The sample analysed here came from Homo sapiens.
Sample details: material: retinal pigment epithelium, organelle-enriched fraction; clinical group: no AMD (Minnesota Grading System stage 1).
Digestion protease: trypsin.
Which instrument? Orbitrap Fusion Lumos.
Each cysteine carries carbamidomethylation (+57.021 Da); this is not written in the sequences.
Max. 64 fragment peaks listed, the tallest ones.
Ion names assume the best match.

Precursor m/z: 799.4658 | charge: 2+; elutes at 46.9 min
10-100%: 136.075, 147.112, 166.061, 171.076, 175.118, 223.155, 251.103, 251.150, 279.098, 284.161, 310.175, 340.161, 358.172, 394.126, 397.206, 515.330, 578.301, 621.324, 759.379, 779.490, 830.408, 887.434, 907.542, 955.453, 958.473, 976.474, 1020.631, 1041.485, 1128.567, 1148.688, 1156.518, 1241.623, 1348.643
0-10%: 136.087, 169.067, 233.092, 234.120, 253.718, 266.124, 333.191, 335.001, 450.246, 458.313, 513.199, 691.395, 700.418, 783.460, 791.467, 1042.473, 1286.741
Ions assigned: 175.118 is y1; 450.246 is b4; 458.313 is y4; 578.301 is b5; 691.395 is b6; 779.490 is y7; 907.542 is y8; 1020.631 is y9; 1148.688 is y10
Peptide: AQLHQLQLHAAVLR
Probability: 0.90
Runners-up: -
Modifications: none | Formula: C71H120N24O18 | Theoretical neutral mass: 1596.9212 Da | Bond coverage: 6 of 13 | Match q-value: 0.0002 | Protein's organism: Homo sapiens | Precursor neutral mass: 1596.917 Da | Residues whose order the peaks leave open: A1-H4, L8-A10, A11-L13